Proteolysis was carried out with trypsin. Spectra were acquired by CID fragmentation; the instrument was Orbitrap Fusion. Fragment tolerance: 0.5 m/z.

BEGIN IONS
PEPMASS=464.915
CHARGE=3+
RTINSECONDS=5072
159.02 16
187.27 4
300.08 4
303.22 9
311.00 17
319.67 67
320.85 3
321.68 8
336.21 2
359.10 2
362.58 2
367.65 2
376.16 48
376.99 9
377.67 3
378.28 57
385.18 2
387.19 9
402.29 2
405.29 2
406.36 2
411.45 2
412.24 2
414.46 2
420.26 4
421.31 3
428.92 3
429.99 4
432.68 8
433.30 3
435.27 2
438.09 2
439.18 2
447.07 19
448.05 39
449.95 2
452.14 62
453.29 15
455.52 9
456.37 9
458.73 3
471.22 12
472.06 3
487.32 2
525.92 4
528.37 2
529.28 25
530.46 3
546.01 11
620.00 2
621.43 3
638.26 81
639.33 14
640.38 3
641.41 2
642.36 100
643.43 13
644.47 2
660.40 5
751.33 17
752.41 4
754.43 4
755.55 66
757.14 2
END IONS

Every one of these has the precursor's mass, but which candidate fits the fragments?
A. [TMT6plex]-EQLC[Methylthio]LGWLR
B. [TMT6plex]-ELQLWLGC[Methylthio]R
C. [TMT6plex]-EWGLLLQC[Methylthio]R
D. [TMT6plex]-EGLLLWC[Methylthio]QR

Best fit: D
Counting the matched b and y ions gives 4 for A, 2 for B, 2 for C and 11 for D.

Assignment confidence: 99%
Peaks accounted for: 159.02 is Imm-W, 303.22 is y(2)+, 319.67 is y(4)++, 321.68 is b(4)++, 376.16 is y(5)++, 378.28 is b(5)++, 432.68 is y(6)++, 452.14 is y(3)+, 453.29 is y(3)+ isotope, 471.22 is b(6)++, 529.28 is b(3)+, 530.46 is b(3)+ isotope, 546.01 is b(7)++, 638.26 is y(4)+, 639.33 is y(4)+ isotope, 642.36 is b(4)+, 643.43 is b(4)+ isotope, 751.33 is y(5)+, 752.41 is y(5)+ isotope, 755.55 is b(5)+